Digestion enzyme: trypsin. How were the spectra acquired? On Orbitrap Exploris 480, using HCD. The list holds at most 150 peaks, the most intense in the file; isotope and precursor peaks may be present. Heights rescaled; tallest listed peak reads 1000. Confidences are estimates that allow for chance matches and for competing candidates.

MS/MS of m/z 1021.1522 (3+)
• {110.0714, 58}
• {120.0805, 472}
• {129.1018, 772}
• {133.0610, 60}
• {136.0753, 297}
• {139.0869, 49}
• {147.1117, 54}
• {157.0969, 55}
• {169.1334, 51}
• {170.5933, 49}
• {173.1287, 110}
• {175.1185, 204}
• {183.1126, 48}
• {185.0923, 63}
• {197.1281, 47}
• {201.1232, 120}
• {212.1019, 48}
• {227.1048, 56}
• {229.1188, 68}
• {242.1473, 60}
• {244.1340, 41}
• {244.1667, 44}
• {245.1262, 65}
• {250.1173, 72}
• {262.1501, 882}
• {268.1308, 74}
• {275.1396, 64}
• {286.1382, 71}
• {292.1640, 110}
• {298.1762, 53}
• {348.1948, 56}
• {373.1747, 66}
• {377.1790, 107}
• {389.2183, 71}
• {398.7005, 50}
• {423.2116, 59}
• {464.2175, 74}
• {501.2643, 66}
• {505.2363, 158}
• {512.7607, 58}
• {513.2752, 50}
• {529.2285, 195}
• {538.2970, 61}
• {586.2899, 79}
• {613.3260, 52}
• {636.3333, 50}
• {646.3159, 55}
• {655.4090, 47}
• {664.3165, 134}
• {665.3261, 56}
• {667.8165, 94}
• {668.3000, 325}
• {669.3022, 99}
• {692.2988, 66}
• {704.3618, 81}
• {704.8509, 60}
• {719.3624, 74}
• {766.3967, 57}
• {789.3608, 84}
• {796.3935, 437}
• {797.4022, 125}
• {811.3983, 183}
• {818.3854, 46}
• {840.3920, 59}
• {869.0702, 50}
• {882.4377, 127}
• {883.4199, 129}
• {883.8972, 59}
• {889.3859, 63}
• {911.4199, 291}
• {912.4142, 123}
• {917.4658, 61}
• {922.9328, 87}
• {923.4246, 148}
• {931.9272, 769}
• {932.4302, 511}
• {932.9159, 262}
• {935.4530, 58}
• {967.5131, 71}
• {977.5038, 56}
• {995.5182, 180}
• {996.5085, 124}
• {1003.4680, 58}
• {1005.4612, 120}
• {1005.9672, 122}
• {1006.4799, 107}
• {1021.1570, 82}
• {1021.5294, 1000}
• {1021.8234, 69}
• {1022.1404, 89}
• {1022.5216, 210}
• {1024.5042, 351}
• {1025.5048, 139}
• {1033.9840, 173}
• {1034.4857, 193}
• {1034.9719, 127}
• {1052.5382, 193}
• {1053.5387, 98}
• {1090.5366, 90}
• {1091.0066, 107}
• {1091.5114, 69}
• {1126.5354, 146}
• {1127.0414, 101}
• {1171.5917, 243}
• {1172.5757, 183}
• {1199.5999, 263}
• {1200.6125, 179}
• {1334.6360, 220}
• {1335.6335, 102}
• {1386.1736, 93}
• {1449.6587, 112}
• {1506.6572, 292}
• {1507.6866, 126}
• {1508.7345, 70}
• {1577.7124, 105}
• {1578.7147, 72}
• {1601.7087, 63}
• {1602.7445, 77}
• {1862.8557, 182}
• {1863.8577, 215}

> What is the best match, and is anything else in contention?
{"YKGDSLFALGFPSTAGDYFLDKYQDSR": "secure"}

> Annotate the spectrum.
175.12 y(1) +R, 262.15 y(2) +S, 377.18 y(3) +D, 505.24 y(4) +Q, 668.30 y(5) +Y, 796.39 y(6) +K, 398.70 y(6)^2, 911.42 y(7) +D, 1024.50 y(8) +L, 512.76 y(8)^2, 1171.59 y(9) +F, 586.29 y(9)^2, 1334.64 y(10) +Y, 667.82 y(10)^2, 1449.66 y(11) +D, 1506.66 y(12) +G, 1577.71 y(13) +A, 789.36 y(13)^2, 883.42 y(15)^2 +ST, 1862.86 y(16) +P, 931.93 y(16)^2, 1005.46 y(17)^2 +F, 1033.98 y(18)^2 +G, 1090.54 y(19)^2 +L, 292.16 b(2) +YK, 464.22 b(4) +GD, 664.32 b(6) +SL, 811.40 b(7) +F, 882.44 b(8) +A, 995.52 b(9) +L, 1052.54 b(10) +G, 1199.60 b(11) +F, 245.13 y(2)-NH3, 922.93 y(16)-H2O^2, 923.42 y(16)-NH3^2, 275.14 b(2)-NH3, 646.32 b(6)-H2O, 977.50 b(9)-H2O, 636.33 a(6), 1021.16 prec^3, 157.10 internal-PS-CO, 173.13 internal-SL-CO, 183.11 internal-SL-H2O, 185.09 internal-PS, 201.12 internal-SL, 229.12 internal-LD, 242.15 internal-ALG, 268.13 internal-PST-H2O, 286.14 internal-PST, 389.22 internal-FALG, 529.23 internal-PSTAGD, 120.08 imm(F), 136.08 imm(Y), 665.33 b(6) 13C, 669.30 y(5) 13C, 797.40 y(6) 13C, 932.43 y(16)^2 13C, 1005.97 y(17)^2 13C, 1025.50 y(8) 13C, 1034.49 y(18)^2 13C, 1053.54 b(10) 13C, 1200.61 b(11) 13C, 1335.63 y(10) 13C, 1578.71 y(13) 13C, 1863.86 y(16) 13C

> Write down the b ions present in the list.
b2, b4, b6, b7, b8, b9, b10 and b11.

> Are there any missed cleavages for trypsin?
2 in total, after K2 and K22.

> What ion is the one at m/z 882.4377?
The signal at m/z 882.4377 is annotated b(8): the first 8 residues (YKGDSLFA), charge 1+.